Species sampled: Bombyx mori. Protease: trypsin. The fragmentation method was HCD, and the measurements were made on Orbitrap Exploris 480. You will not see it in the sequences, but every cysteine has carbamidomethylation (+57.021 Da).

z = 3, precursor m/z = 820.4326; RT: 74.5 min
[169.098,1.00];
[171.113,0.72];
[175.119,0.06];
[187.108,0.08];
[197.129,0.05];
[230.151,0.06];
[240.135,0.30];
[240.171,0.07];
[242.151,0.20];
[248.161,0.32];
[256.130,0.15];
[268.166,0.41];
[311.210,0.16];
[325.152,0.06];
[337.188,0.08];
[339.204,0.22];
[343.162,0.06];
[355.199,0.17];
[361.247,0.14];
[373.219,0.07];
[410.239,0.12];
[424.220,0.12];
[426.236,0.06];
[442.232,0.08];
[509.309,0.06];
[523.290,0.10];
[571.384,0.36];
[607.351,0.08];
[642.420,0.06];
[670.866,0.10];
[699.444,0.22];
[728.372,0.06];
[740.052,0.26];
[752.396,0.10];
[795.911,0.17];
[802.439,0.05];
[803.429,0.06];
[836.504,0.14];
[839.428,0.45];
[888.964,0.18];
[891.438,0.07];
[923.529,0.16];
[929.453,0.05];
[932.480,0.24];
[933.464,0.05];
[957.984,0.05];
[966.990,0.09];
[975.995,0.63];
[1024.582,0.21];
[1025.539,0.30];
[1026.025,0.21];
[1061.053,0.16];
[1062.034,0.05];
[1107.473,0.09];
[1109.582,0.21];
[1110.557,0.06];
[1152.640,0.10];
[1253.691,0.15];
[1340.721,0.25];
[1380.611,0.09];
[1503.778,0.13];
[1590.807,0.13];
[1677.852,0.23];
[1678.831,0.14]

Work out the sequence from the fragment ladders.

Converting the precursor at m/z 820.4326 (3+) to neutral mass gives 2458.276 Da.

Reading the y ions from the C-terminus, with water plus a proton (19.018) as the start:
y2 248.161: +229.143 = a mass that would fit K + T
y3 361.247: +113.086 = L/I
y5 571.384: +210.137 = a mass that would fit L/I + P
y6 642.420: +71.036 = A
y7 699.444: +57.024 = G
y8 836.504: +137.060 = H
y9 923.529: +87.025 = S
y10 1024.582: +101.053 = T
y11 1152.640: +128.058 = Q
y12 1253.691: +101.051 = T
y13 1340.721: +87.030 = S
y14 1503.778: +163.057 = Y
y15 1590.807: +87.029 = S
y16 1677.852: +87.045 = S
MH+ - last y ion: 781.43 = a gap (residues unknown)

The b-ion series, read from the N-terminus, with a start of 1.007 (one proton):
b2 171.113: +170.106 = a mass that would fit A + V, or G + L/I
b3 242.151: +71.038 = A
b4 339.204: +97.053 = P
b5 410.239: +71.035 = A
b6 509.309: +99.070 = V

Given the precursor mass, the b ion at 509.309 and the y ion at 1677.852 break bonds that are 273.13 apart: a mass that would fit C(+57.02) + L/I, or S + W

The steps fix [gap 170.106]APAV[gap 273.13]SSYSTQTSHGA[gap 210.137]L[gap 229.143], where a mass stands for residues that they leave open. Leu and Ile weigh the same, so both are written L.

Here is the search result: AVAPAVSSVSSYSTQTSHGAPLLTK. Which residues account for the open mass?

170.106 = AV (calculated 170.106)
273.13 = SSV (calculated 273.132)
210.137 = PL (calculated 210.137)
229.143 = TK (calculated 229.143)
The whole peptide comes to 2458.270 Da, against 2458.276 measured.

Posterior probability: 99%
Annotation:
169.10 AP internal
171.11 b2
187.11 VS internal
230.15 y2-H2O
240.14 APA internal
242.15 b3
248.16 y2
268.17 VAP internal
311.21 a4
339.20 b4
355.20 PAVS internal
361.25 y3
410.24 b5
442.23 PAVSS internal
509.31 b6
571.38 y5
642.42 y6
670.87 y13++
699.44 y7
740.05 y22+++
752.40 y14++
795.91 y15++
836.50 y8
839.43 y16++
888.96 y17++
923.53 y9
932.48 y18++
966.99 y19-H2O++
976.00 y19++
1024.58 y10
1025.54 y20++
1061.05 y21++
1109.58 y22++
1152.64 y11
1253.69 y12
1340.72 y13
1503.78 y14
1590.81 y15
1677.85 y16